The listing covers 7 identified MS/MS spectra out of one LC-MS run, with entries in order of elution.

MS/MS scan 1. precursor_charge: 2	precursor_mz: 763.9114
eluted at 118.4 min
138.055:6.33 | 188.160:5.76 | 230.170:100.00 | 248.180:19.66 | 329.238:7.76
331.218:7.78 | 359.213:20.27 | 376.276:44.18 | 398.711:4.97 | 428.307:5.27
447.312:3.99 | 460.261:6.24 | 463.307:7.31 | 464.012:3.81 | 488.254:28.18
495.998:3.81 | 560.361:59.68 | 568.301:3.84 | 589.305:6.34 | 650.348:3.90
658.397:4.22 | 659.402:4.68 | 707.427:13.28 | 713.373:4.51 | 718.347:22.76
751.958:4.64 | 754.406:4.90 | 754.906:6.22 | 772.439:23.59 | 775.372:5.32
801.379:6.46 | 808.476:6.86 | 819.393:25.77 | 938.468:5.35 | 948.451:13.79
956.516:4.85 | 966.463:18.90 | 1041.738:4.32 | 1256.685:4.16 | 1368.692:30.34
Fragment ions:
y1	376.276
y2	463.307
y3	560.361
y4	707.427
y5	808.476
b1	359.213
b2	488.254
b3	589.305
b4	718.347
b5	819.393
b6	966.463
b5-H2O	801.379
b6-H2O	948.451
a1	331.218
a2	460.261
a6	938.468
precursor-H2O^2	754.406
cleaved tag	230.170
precursor-H2O^2 isotope	754.906
Sequences that fit:
  [TMT6plex]-EETETFPSK[TMT6plex] picked at isotope +1 (prob. 0.99)
Residues the ladder does not order: none

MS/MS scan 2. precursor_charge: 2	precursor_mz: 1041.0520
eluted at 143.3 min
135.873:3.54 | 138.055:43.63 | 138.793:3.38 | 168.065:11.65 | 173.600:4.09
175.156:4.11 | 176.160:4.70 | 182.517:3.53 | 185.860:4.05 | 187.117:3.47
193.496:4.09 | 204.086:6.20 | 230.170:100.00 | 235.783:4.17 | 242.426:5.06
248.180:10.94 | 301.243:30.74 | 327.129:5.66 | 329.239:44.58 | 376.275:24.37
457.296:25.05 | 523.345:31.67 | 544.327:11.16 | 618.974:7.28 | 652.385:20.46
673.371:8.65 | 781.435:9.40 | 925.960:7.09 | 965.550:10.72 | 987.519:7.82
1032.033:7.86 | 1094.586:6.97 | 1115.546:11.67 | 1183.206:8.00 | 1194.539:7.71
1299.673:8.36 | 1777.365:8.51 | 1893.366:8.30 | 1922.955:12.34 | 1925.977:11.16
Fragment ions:
y1	376.275
y2	523.345
y3	652.385
y4	781.435
y6	965.550
y7	1094.586
b1	329.239
b2	457.296
b3	544.327
b4	673.371
b8	1115.546
b10	1299.673
a1	301.243
precursor-NH3^2	1032.033
cleaved tag	230.170
Sequences that fit:
  [TMT6plex]-VQSEGQQEALEEFK[TMT6plex] picked at isotope +1 (prob. 0.99)
Residues the ladder does not order: G5-Q7, A9-L10

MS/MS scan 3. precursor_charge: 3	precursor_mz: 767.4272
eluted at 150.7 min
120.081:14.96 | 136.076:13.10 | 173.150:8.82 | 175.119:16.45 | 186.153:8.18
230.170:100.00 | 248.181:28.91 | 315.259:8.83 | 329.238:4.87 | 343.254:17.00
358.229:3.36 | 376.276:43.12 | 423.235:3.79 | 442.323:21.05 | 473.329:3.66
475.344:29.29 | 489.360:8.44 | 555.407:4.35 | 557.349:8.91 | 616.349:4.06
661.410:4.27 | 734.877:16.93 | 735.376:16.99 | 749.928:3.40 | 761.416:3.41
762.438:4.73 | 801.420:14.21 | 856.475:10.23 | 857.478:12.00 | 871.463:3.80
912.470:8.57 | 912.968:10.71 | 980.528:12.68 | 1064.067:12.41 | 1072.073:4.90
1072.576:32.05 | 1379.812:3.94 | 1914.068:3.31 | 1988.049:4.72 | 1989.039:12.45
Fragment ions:
y1	376.276
y2	475.344
y4	661.410
y11^2	871.463
b1	343.254
b2	442.323
b3	557.349
b5	801.420
b12^2	912.470
a1	315.259
Imm-F	120.081
cleaved tag	230.170
b12^2 isotope	912.968
Sequences that fit:
  [TMT6plex]-LVDEDMNSFK[TMT6plex]ADVK[TMT6plex] picked at isotope +2 (prob. 0.99)
Residues the ladder does not order: E4-D5, M6-K10, A11-D12

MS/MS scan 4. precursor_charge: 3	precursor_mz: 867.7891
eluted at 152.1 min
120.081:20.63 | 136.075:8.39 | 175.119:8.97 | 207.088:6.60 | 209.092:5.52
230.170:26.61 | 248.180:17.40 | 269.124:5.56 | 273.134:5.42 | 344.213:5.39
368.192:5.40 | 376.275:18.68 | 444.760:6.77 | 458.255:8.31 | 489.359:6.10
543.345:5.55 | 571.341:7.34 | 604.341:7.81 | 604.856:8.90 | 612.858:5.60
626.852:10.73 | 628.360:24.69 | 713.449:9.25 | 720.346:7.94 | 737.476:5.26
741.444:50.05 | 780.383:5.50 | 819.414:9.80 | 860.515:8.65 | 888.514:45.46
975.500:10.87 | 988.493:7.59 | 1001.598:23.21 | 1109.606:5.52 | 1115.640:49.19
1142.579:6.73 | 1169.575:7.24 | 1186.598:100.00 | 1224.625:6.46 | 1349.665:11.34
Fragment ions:
y1	175.119
y6	720.346
y7	819.414
y9	975.500
y11	1186.598
y12	1349.665
b1	344.213
b2	458.255
b3	571.341
b4	628.360
b5	741.444
b6	888.514
b7	1001.598
b8	1115.640
b9^2	626.852
y11-NH3	1169.575
a3	543.345
a5	713.449
a6	860.515
int(PNG)	269.124
int(PNGV)	368.192
Imm-F	120.081
Imm-Y	136.075
cleaved tag	230.170
Sequences that fit:
  [TMT6plex]-NNLGLFINHYPNGVVTVNC[Carbamidomethyl]AR (prob. 0.99)
Residues the ladder does not order: P11-N12, G13-V14, T16-A20

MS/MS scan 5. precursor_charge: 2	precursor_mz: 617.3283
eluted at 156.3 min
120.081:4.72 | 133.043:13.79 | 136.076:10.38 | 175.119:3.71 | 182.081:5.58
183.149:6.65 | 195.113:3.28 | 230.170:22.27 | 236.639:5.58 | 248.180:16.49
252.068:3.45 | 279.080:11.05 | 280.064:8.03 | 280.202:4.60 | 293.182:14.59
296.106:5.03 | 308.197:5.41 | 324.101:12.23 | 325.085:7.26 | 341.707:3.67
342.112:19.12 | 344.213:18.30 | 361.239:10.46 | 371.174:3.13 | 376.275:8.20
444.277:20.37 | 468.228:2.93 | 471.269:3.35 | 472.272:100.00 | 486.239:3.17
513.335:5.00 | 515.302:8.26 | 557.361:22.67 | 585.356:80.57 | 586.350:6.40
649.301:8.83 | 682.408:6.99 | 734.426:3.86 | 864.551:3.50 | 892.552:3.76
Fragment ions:
y1	182.081
y2	342.112
y5	649.301
b1	344.213
b2	472.272
b3	585.356
b4	682.408
b6	892.552
y2-H2O	324.101
a2	444.277
a3	557.361
a6	864.551
int(PP)	195.113
int(LPP)	308.197
int(PIC[Carbamidomethyl])	371.174
int(PPIC[Carbamidomethyl])	468.228
Imm-C(cam)	133.043
Imm-Y	136.076
cleaved tag	230.170
Sequences that fit:
  [TMT6plex]-NQLPPIC[Carbamidomethyl]Y (prob. 0.99)
Residues the ladder does not order: P5-I6

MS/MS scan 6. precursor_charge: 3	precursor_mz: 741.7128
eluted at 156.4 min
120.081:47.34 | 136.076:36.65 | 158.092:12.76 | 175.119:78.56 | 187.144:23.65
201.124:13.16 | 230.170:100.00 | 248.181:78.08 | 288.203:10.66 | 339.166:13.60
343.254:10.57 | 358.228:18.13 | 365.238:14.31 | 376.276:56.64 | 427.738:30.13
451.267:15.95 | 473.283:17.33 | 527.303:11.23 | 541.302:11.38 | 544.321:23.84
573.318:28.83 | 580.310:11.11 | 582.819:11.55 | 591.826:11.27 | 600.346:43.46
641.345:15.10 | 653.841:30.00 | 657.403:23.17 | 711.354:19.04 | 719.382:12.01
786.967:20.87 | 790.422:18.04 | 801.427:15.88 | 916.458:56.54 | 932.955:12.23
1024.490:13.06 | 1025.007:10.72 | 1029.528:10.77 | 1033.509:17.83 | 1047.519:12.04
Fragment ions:
y1	175.119
y3	451.267
y4	580.310
y10^2	653.841
y11^2	711.354
y16^2	932.955
b1	358.228
b4	573.318
b6	801.427
b7	916.458
y1-NH3	158.092
y5-NH3	719.382
y6-NH3	790.422
y8-NH3	1047.519
Imm-Y	136.076
cleaved tag	230.170
Sequences that fit:
  [TMT6plex]-QGGTLDDLEEQARELYR picked at isotope +1 (prob. 0.99)
Residues the ladder does not order: G2-T4, L5-D6, L8-R13, L15-Y16

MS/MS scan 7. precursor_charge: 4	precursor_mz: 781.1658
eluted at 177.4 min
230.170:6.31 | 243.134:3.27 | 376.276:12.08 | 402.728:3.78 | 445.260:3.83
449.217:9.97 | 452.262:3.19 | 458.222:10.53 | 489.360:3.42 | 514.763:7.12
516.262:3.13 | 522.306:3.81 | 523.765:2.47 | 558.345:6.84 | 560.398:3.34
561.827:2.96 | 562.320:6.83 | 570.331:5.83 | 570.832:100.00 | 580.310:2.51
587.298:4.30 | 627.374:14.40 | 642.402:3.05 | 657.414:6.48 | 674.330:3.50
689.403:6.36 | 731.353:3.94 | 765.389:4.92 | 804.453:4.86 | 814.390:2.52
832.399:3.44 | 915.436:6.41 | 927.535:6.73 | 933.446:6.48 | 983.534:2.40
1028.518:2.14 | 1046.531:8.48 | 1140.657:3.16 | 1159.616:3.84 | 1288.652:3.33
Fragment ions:
y1	376.276
y2	489.360
y3	560.398
b2	445.260
b3	558.345
b4	657.414
b5	804.453
cleaved tag	230.170
Sequences that fit:
  [TMT6plex]-SQIVM[Oxidation]LEASAENILQQDFC[Carbamidomethyl]HAIK[TMT6plex] picked at isotope +2 (prob. 0.85)
Residues the ladder does not order: S1-Q2, L6-H20

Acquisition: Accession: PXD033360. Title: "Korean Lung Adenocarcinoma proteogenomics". organism=Homo sapiens. Enzyme: trypsin. Fragmentation was carried out by HCD, with Q Exactive as the instrument.